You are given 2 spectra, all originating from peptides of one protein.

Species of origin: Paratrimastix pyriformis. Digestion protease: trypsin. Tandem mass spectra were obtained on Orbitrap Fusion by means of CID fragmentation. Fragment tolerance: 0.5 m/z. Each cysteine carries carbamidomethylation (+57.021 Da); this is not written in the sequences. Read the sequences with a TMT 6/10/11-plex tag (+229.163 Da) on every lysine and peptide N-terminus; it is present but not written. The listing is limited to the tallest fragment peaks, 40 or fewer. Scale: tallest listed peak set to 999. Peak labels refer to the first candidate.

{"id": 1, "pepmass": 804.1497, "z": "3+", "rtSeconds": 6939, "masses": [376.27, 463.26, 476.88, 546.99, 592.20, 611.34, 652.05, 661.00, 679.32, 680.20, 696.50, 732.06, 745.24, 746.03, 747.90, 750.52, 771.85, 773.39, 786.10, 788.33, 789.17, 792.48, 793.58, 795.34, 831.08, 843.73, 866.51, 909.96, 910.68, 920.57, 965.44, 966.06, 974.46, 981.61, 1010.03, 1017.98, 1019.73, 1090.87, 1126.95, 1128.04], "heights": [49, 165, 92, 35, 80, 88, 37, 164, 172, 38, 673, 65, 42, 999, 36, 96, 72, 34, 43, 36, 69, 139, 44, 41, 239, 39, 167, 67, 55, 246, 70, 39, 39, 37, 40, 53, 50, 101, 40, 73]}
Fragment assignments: y(1) at 376.27, y(2) at 463.26, y(3) at 592.20, y(4) at 679.32, y(5) at 750.52, y(7) at 920.57, y(8) at 1019.73, y(9) at 1090.87, b(4)++ at 476.88, b(7)++ at 611.34, b(8)++ at 661.00, b(9)++ at 696.50, b(10)++ at 746.03, b(12)++ at 831.08, b(13)++ at 866.51, b(14)++ at 909.96, y(4) isotope at 680.20
Top candidate: AFFKPATVAVIGASESK 0.99

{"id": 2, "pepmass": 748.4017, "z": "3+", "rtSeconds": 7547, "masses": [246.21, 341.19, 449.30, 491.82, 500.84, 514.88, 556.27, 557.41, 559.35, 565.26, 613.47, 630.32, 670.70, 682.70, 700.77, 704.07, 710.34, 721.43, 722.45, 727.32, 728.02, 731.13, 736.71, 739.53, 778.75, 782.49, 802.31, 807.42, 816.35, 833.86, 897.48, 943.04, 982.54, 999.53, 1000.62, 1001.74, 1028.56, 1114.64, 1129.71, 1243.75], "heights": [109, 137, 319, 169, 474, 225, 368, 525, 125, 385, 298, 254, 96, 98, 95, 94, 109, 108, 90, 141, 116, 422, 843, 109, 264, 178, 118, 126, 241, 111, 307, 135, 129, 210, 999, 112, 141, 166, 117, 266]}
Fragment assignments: y(2) at 246.21, y(5) at 559.35, y(6) at 630.32, y(8) at 802.31, y(10) at 1000.62, y(10)++ at 500.84, y(11) at 1114.64, y(14)++ at 731.13, b(3) at 557.41, b(5) at 782.49, b(6) at 897.48, b(6)++ at 449.30, b(7) at 1028.56, b(7)++ at 514.88, b(8) at 1129.71, b(8)++ at 565.26, b(9) at 1243.75, b(11)++ at 721.43, b(13)++ at 807.42, b(16)++ at 943.04, b(17)++ at 999.53, y(3)-H2O at 341.19, y(10)-H2O at 982.54, y(10)-H2O++ at 491.82, b(14)-H2O++ at 833.86, y(10) isotope at 1001.74
Top candidate: ILTPQDMTNPTATAEAIAR 0.99

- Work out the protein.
  Acetyl-CoA synthetase (PAPYR_1269, A0ABQ8UX06).

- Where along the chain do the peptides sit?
  AFFKPATVAVIGASESK (140-156), ILTPQDMTNPTATAEAIAR (512-530).

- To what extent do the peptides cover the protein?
  Of 862 residues, they cover 36 (4%).